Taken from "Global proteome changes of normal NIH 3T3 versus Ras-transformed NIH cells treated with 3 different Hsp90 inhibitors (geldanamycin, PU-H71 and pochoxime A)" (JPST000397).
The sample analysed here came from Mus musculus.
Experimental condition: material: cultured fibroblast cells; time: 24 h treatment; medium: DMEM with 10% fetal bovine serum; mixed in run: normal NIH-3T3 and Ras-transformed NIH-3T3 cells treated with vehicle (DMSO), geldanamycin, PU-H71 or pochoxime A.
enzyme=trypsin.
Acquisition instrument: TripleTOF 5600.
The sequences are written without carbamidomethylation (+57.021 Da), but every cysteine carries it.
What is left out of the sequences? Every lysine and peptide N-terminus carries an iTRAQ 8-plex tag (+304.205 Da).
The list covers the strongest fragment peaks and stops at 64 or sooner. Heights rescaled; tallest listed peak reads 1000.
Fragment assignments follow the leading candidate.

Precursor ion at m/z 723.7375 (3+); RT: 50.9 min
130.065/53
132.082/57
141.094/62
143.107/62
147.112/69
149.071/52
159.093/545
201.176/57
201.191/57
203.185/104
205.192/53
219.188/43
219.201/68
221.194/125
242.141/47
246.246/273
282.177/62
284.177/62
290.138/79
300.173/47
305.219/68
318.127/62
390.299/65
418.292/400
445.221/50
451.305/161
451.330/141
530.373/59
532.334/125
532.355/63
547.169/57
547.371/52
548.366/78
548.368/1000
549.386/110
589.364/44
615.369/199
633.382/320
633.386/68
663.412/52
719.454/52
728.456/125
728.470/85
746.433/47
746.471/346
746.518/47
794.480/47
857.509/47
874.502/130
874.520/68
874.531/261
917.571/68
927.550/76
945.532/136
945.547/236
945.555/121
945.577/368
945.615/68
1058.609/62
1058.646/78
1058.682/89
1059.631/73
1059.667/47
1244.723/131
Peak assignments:
159.093  imm(W)
318.127  int(WM)
390.299  a1
418.292  b1
532.334  b2
548.368  y2
615.369  b3-H2O
633.386  b3
728.456  b4-H2O
746.471  b4
857.509  b5-NH3
874.531  b5
917.571  a6
927.550  b6-H2O
945.577  b6
1058.646  b7
1244.723  b8
Top candidate: INTLQAIWMMDPK
Match probability: 99%
Also possible: none in contention
Modified residues: only the fixed ones; Formula: C84[13C]14H161N23[15N]2O25S2; Calculated monoisotopic mass: 2168.1947 Da; Backbone bonds with an ion: 9 of 12; Protein match: Heat shock protein 75 kDa, mitochondrial (Trap1, Q9CQN1); Residues: 294-306; Species: Mus musculus; Order not shown by the fragments: M9-D11, P12-K13